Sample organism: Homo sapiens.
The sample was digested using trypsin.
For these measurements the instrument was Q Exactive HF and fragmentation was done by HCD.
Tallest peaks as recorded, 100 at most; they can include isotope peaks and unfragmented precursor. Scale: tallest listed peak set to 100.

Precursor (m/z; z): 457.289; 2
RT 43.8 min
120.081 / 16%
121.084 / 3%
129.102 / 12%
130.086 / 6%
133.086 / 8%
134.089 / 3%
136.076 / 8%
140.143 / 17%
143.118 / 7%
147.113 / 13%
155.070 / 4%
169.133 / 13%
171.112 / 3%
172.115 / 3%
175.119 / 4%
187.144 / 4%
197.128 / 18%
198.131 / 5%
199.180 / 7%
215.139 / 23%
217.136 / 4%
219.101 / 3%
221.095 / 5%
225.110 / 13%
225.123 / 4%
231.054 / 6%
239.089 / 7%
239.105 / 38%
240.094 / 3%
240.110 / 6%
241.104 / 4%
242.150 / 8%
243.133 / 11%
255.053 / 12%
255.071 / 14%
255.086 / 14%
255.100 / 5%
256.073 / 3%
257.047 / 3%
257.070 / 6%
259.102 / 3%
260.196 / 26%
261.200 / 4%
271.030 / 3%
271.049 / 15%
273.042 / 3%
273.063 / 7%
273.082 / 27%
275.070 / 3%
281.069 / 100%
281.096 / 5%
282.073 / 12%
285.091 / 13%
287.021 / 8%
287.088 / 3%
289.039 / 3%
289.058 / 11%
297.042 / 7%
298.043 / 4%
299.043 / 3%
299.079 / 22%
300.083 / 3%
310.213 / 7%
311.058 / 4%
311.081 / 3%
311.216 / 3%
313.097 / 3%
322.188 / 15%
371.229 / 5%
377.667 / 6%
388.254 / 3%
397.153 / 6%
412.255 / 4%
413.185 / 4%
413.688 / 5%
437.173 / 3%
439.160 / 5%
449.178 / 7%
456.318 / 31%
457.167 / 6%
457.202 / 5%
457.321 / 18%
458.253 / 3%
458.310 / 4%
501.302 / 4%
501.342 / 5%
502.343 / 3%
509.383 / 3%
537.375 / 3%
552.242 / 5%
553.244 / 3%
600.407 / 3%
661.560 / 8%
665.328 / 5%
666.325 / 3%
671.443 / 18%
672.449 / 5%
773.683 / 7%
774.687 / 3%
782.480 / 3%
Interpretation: LEAVIQLK
Match confidence: 0.99
Other contenders: none in contention
Modifications: none
Formula: C42H76N10O12
Bonds covered: 6 of 7
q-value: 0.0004
Protein's organism: Homo sapiens
Neutral mass: 912.563 Da
Cleavage: one end was not made by the enzyme
Order not fixed by the main ion series: L1-E2
Ion assignments: [(129.102, "y1-H2O"), (130.086, "y1-NH3"), (147.113, "y1"), (215.139, "a2"), (225.123, "b2-H2O"), (243.133, "b2"), (260.196, "y2"), (261.200, "y2 iso1"), (371.229, "y3-NH3"), (388.254, "y3"), (501.342, "y4"), (502.343, "y4 iso1"), (600.407, "y5"), (671.443, "y6"), (672.449, "y6 iso1"), (782.480, "y7-H2O")]